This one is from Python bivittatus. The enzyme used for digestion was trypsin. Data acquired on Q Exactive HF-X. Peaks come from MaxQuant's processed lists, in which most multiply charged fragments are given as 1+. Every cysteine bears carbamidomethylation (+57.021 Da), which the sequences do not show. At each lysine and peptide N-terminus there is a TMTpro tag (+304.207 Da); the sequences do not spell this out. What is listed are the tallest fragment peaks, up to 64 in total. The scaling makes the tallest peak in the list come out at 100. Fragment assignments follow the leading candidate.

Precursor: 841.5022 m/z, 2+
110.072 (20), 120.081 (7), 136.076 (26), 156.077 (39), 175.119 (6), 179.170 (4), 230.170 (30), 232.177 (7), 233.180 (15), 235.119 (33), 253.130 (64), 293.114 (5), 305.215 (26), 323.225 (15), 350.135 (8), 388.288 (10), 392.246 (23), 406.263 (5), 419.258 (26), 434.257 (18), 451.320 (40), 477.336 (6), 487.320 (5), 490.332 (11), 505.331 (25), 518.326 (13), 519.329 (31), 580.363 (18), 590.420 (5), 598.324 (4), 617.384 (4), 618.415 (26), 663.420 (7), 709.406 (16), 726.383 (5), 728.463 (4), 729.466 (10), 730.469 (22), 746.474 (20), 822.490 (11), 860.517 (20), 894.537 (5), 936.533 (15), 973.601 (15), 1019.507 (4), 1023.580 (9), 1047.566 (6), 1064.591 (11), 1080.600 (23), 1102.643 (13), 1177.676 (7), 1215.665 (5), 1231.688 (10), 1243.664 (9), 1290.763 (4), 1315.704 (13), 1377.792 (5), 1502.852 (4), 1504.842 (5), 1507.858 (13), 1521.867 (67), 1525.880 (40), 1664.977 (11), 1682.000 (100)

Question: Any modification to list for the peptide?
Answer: No.

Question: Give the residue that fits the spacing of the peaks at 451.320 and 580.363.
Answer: The residue matching the gap of 129.043 is glutamate (E), residue mass 129.043.

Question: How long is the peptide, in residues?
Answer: 9 residues in total.

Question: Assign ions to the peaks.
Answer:
m/z 451.320: y1
m/z 580.363: y2
m/z 709.406: y3
m/z 822.490: y4
m/z 936.533: y5
m/z 1064.591: y6
m/z 1177.676: y7
m/z 1290.763: y8
m/z 392.246: b1
m/z 505.331: b2
m/z 618.415: b3
m/z 746.474: b4
m/z 860.517: b5
m/z 973.601: b6
m/z 1102.643: b7
m/z 1231.688: b8
m/z 1047.566: y6-17
m/z 487.320: b2-18
m/z 728.463: b4-18
m/z 477.336: a2
m/z 590.420: a3
m/z 1682.000: p
m/z 305.215: cleaved tag

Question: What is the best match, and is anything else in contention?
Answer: SLLQNLEEK
Chance of being right: 0.99
Lower-ranked matches: none